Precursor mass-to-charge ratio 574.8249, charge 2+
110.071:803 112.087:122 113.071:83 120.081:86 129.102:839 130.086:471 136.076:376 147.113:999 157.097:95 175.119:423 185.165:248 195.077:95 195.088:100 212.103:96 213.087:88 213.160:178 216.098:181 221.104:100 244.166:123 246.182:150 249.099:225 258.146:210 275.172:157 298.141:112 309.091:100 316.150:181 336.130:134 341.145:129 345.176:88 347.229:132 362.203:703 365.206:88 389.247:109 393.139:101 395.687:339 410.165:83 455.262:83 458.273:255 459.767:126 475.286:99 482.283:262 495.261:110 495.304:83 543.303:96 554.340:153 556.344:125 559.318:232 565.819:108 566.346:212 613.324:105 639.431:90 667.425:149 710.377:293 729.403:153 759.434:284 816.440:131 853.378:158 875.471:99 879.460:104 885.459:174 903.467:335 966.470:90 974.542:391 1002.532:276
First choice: RIPQAYSSVK (0.99)
Modifications: none | Calculated mass: 1147.6350 Da | Precursor mass error: +0.3 ppm | Intensity explained: 38% | Bond coverage: 7 of 9 | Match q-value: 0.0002 | Source protein: D-3-phosphoglycerate dehydrogenase (GQ588_05740, A0A857DFX1) | Location: 113-122 | Organism: Dehalobacter restrictus | Observed mass: 1147.635 Da
Matched peaks:
110.071 803 ?
112.087 122 immonium R-17
113.071 83 ?
120.081 86 ?
129.102 839 y1-18
130.086 471 y1-17
136.076 376 immonium Y
147.113 999 y1
157.097 95 ?
175.119 423 ?
185.165 248 ?
195.077 95 ?
195.088 100 ?
212.103 96 ?
213.087 88 ?
213.160 178 ?
216.098 181 ?
221.104 100 ?
244.166 123 ?
246.182 150 y2
249.099 225 ?
258.146 210 ?
275.172 157 ?
298.141 112 ?
309.091 100 ?
316.150 181 ?
336.130 134 ?
341.145 129 ?
345.176 88 ?
347.229 132 ?
362.203 703 ?
365.206 88 b6(2+)
389.247 109 ?
393.139 101 ?
395.687 339 ?
410.165 83 ?
455.262 83 ?
458.273 255 ?
459.767 126 ?
475.286 99 ?
482.283 262 ?
495.261 110 ?
495.304 83 b4
543.303 96 ?
554.340 153 ?
556.344 125 ?
559.318 232 ?
565.819 108 p-18(2+)
566.346 212 b5
613.324 105 ?
639.431 90 ?
667.425 149 ?
710.377 293 ?
729.403 153 b6
759.434 284 ?
816.440 131 b7
853.378 158 ?
875.471 99 a8
879.460 104 y8
885.459 174 b8-18
903.467 335 b8
966.470 90 ?
974.542 391 y9-18
1002.532 276 b9

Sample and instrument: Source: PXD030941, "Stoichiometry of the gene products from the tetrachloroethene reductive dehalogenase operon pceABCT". organism=Dehalobacter restrictus. Cleavage enzyme: trypsin. Mass spectrometer: Orbitrap Exploris 480. Fragmentation method: HCD.